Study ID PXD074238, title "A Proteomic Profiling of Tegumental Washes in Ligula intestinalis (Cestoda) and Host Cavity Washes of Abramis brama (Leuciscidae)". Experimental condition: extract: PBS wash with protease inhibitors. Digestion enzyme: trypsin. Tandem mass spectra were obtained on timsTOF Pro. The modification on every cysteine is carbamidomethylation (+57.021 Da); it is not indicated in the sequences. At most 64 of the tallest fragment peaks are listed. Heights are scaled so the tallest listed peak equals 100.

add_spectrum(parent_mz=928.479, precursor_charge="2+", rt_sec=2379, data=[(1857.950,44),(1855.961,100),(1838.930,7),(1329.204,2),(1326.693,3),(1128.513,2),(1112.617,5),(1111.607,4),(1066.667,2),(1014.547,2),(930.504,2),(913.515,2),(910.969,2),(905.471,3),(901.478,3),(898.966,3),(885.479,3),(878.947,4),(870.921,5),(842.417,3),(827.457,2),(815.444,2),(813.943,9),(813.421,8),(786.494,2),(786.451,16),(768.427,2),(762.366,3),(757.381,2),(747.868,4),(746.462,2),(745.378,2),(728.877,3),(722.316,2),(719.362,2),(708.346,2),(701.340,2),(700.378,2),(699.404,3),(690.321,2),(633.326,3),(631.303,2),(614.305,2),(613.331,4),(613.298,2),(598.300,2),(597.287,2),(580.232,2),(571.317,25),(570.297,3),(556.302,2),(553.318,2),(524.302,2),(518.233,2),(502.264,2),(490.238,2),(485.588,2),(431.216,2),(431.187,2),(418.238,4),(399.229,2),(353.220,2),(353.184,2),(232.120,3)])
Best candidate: VMLGETNPIDSKPGT(fo)IR (0.85)
Mods: formylation on T15; Molecular formula: C79H134N22O27S; Order not shown by the fragments: L3-E5, P13-R17
Peak identities: 399.23 y3-H2O; 553.32 y5-H2O; 556.30 y10 2+; 571.32 y5; 613.30 b6-H2O; 613.33 y11 2+; 631.30 b6; 699.40 y6; 719.36 y13-H2O 2+; 747.87 y14-H2O 2+; 768.43 y7-H2O; 786.45 y7; 813.42 y15 2+; 842.42 b8; 878.95 y16 2+; 901.48 y8; 1014.55 y9; 1111.61 y10; 1112.62 y10 isotope; 1326.69 y12; 1855.96 p